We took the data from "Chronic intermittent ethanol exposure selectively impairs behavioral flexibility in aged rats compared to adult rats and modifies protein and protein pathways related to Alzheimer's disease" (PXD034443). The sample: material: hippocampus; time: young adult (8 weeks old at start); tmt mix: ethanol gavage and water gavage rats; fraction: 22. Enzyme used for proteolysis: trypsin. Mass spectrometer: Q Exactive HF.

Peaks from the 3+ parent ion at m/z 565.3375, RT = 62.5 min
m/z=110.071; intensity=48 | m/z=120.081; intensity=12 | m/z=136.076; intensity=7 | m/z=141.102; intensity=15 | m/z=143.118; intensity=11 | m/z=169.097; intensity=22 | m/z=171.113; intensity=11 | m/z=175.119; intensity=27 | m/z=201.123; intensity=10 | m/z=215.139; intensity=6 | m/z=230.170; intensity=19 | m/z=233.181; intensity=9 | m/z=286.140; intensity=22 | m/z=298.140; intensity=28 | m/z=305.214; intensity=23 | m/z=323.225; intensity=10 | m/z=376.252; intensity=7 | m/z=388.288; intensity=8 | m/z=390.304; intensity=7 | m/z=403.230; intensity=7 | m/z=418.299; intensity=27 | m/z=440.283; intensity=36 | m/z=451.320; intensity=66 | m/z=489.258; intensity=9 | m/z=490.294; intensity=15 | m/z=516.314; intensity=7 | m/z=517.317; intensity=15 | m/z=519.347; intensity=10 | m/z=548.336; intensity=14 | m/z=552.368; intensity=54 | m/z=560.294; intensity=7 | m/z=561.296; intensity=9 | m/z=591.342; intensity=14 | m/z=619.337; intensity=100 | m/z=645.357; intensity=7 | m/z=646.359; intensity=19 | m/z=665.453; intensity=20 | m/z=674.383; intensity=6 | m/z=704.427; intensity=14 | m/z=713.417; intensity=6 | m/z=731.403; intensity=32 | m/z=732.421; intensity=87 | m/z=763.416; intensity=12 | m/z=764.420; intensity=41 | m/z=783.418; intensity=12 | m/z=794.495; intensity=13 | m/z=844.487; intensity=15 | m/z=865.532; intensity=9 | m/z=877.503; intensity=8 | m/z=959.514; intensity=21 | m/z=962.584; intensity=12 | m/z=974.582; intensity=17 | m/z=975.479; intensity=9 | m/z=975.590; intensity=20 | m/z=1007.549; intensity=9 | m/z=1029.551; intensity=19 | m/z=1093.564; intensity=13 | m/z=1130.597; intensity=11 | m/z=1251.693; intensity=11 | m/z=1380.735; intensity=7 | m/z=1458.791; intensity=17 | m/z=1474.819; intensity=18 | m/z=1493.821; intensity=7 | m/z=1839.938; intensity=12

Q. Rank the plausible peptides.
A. [TMTpro]-ANELPAELTK[TMTpro] - 0.99

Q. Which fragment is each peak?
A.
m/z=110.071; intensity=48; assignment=unknown | m/z=120.081; intensity=12; assignment=unknown | m/z=136.076; intensity=7; assignment=unknown | m/z=141.102; intensity=15; assignment=unknown | m/z=143.118; intensity=11; assignment=unknown | m/z=169.097; intensity=22; assignment=unknown | m/z=171.113; intensity=11; assignment=unknown | m/z=175.119; intensity=27; assignment=unknown | m/z=201.123; intensity=10; assignment=unknown | m/z=215.139; intensity=6; assignment=unknown | m/z=230.170; intensity=19; assignment=unknown | m/z=233.181; intensity=9; assignment=unknown | m/z=286.140; intensity=22; assignment=unknown | m/z=298.140; intensity=28; assignment=internal-PAE | m/z=305.214; intensity=23; assignment=whole tag | m/z=323.225; intensity=10; assignment=unknown | m/z=376.252; intensity=7; assignment=b1 | m/z=388.288; intensity=8; assignment=unknown | m/z=390.304; intensity=7; assignment=unknown | m/z=403.230; intensity=7; assignment=unknown | m/z=418.299; intensity=27; assignment=unknown | m/z=440.283; intensity=36; assignment=unknown | m/z=451.320; intensity=66; assignment=y1 | m/z=489.258; intensity=9; assignment=unknown | m/z=490.294; intensity=15; assignment=b2 | m/z=516.314; intensity=7; assignment=unknown | m/z=517.317; intensity=15; assignment=unknown | m/z=519.347; intensity=10; assignment=unknown | m/z=548.336; intensity=14; assignment=unknown | m/z=552.368; intensity=54; assignment=y2 | m/z=560.294; intensity=7; assignment=unknown | m/z=561.296; intensity=9; assignment=unknown | m/z=591.342; intensity=14; assignment=a3 | m/z=619.337; intensity=100; assignment=b3 | m/z=645.357; intensity=7; assignment=unknown | m/z=646.359; intensity=19; assignment=unknown | m/z=665.453; intensity=20; assignment=y3 | m/z=674.383; intensity=6; assignment=unknown | m/z=704.427; intensity=14; assignment=a4 | m/z=713.417; intensity=6; assignment=unknown | m/z=731.403; intensity=32; assignment=unknown | m/z=732.421; intensity=87; assignment=b4 | m/z=763.416; intensity=12; assignment=unknown | m/z=764.420; intensity=41; assignment=unknown | m/z=783.418; intensity=12; assignment=unknown | m/z=794.495; intensity=13; assignment=y4 | m/z=844.487; intensity=15; assignment=unknown | m/z=865.532; intensity=9; assignment=y5 | m/z=877.503; intensity=8; assignment=unknown | m/z=959.514; intensity=21; assignment=unknown | m/z=962.584; intensity=12; assignment=y6 | m/z=974.582; intensity=17; assignment=unknown | m/z=975.479; intensity=9; assignment=unknown | m/z=975.590; intensity=20; assignment=unknown | m/z=1007.549; intensity=9; assignment=unknown | m/z=1029.551; intensity=19; assignment=b7 | m/z=1093.564; intensity=13; assignment=unknown | m/z=1130.597; intensity=11; assignment=unknown | m/z=1251.693; intensity=11; assignment=unknown | m/z=1380.735; intensity=7; assignment=unknown | m/z=1458.791; intensity=17; assignment=unknown | m/z=1474.819; intensity=18; assignment=unknown | m/z=1493.821; intensity=7; assignment=unknown | m/z=1839.938; intensity=12; assignment=unknown

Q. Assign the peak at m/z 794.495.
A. The ion at m/z 794.495 is y4, corresponding to the last 4 residues (ELTK), charge 1+.